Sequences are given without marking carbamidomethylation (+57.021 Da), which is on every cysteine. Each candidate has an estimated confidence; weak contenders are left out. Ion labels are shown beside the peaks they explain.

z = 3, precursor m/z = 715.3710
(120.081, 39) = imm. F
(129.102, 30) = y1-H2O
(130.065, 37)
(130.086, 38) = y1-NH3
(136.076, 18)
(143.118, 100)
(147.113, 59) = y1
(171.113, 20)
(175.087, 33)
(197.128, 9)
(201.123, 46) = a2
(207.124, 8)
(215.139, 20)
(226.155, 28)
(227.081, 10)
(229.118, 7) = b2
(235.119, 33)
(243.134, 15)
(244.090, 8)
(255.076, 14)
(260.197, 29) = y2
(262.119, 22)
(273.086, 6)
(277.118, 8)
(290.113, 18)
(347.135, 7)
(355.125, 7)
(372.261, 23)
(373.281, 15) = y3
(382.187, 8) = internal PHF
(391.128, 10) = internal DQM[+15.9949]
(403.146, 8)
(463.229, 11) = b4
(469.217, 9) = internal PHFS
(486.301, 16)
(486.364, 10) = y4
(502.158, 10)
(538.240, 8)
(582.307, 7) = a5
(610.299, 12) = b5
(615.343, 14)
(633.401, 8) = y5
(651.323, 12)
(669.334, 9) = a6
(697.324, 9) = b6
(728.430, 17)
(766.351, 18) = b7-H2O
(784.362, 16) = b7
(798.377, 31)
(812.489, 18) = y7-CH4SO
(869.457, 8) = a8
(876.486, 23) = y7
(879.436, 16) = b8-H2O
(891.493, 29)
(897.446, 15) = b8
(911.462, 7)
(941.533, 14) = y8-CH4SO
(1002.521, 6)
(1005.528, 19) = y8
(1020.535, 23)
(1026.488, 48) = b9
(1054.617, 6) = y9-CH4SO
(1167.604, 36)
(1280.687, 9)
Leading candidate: DIPHFSSLELEDQM[+15.9949]LLIK 99%
Monoisotopic mass: 2143.0871 Da
Precursor mass error: +1.9 ppm
Cleavages seen: 14 of 17
Observed mass: 2143.091 Da

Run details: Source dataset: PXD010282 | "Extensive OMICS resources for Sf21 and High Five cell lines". The study covers Spodoptera frugiperda and Trichoplusia ni. Recorded for this sample: strain: Sf21; material: cells; extract: tryptic peptides, high pH reversed-phase prefractionated; method: MaxQuant Andromeda peak list, HCD FTMS. Peptides were generated by digestion with trypsin. The peak lists were processed by MaxQuant, which moves fragments of known charge to their 1+ m/z.